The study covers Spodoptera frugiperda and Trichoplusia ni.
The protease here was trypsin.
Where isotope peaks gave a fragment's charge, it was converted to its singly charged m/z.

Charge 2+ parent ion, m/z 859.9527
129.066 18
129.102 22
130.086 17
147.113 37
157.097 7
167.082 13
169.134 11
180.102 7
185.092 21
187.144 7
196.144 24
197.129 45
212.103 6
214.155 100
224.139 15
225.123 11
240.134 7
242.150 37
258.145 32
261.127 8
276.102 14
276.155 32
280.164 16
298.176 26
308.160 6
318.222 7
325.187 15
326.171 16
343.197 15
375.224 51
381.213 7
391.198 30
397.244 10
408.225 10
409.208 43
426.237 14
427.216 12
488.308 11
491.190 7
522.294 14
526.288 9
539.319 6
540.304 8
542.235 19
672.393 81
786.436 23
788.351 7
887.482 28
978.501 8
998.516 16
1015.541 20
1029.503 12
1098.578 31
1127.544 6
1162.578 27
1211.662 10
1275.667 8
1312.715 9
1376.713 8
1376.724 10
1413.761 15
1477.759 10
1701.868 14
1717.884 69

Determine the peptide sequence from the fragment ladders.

Charge 2+ and m/z 859.9527 put the neutral mass of the precursor at 1717.891 Da.

y ladder, read from the C-terminal end, beginning with water plus a proton (19.018):
y1 147.113: +128.095 = K
y2 276.155: +129.042 = E
y3 375.224: +99.069 = V
y4 488.308: +113.084 = L/I
y6 672.393: +184.085 = tentatively P + S, order unknown
y7 786.436: +114.043 = N
y8 887.482: +101.046 = T
y9 1015.541: +128.059 = Q
y10 1162.578: +147.037 = M(+15.99)
y11 1275.667: +113.089 = L/I
y12 1376.713: +101.046 = T
y13 1477.759: +101.046 = T
Subtracting the last y ion from MH+: 241.14 = tentatively L/I + Q, order unknown

b fragments, read from the N-terminus, starting with one proton (1.007):
b2 242.150: +241.143 = tentatively L/I + Q, order unknown
b3 343.197: +101.047 = T

These steps get as far as [241.143]TTLM(+15.99)QTN[184.085]LVEK, leaving the gaps open. Each L may be isoleucine.

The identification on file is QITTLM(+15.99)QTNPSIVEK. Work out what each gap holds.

QI weighs 241.143, for the gap of 241.143.
PS weighs 184.085, for the gap of 184.085.
The whole peptide comes to 1717.892 Da, against 1717.891 measured.

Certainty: 0.99
Annotation: y1 147.113; y2 276.155; y3 375.224; y4 488.308; y6 672.393; y7 786.436; y8 887.482; y9 1015.541; y10 1162.578; y11 1275.667; y12 1376.713; y13 1477.759; b2 242.150; b3 343.197; y1-H2O 129.102; y1-NH3 130.086; y2-H2O 258.145; y9-NH3 998.516; y10-CH4SO 1098.578; y11-CH4SO 1211.662; y12-CH4SO 1312.715; y13-CH4SO 1413.761; b2-H2O 224.139; b2-NH3 225.123; b3-H2O 325.187; b3-NH3 326.171; b4-H2O 426.237; b4-NH3 427.216; b5-H2O 539.319; b5-NH3 540.304; b9-H2O 1029.503; b10-NH3 1127.544; a2 214.155; internal PS-CO 157.097; internal PS-H2O 167.082; internal PS 185.092; internal NP 212.103; internal LM(+15.99) 261.127; internal M(+15.99)Q 276.102; internal PSI-H2O 280.164; internal PSI 298.176; internal PSIV 397.244; internal M(+15.99)QTN 491.190; internal PSIVE 526.288